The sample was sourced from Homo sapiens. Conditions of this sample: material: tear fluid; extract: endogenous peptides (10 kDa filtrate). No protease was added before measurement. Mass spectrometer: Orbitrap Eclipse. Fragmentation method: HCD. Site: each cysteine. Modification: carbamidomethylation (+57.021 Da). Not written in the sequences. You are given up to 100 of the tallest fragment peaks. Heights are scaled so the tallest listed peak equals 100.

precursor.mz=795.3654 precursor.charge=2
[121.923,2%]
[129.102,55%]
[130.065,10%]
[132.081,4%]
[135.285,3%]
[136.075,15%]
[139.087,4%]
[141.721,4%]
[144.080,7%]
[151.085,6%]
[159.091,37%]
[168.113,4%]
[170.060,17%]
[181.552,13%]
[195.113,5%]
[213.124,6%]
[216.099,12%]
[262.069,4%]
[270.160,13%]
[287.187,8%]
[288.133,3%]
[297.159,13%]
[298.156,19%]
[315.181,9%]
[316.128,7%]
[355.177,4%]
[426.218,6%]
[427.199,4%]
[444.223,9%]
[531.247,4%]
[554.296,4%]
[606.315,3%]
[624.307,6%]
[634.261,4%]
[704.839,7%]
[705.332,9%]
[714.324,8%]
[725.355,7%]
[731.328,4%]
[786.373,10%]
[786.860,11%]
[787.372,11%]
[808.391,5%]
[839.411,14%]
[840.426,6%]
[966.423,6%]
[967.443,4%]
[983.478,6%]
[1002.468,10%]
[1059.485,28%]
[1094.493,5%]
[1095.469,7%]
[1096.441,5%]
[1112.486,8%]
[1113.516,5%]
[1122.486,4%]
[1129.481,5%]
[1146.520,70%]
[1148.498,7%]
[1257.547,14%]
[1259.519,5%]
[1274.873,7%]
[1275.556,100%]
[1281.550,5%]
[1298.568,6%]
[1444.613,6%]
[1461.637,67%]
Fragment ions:
136.08	immonium Y
159.09	immonium W
216.10	internal-NT
287.19	a2
288.13	internal-WE-CO
298.16	b2-NH3
315.18	b2
316.13	internal-WE
426.22	b3-H2O
427.20	b3-NH3
444.22	b3
531.25	b4
624.31	y5
704.84	b12++
725.36	y6
731.33	y12++
786.37	p-H2O++
786.86	p-NH3++
839.41	y7
966.42	b8
1002.47	y8
1059.49	y9
1129.48	y10-NH3
1146.52	y10
1257.55	y11-H2O
1275.56	y11
1444.61	y12-NH3
1461.64	y12
Potential peptides: {"KWESGYNTRATNY": "99%"}
Chemical formula: C70H100N20O23 | Monoisotopic mass: 1588.7270 Da | Precursor error: -6.8 ppm | Explained intensity: 63% | Taxon: Homo sapiens | Residues whose order the peaks leave open: R9-N12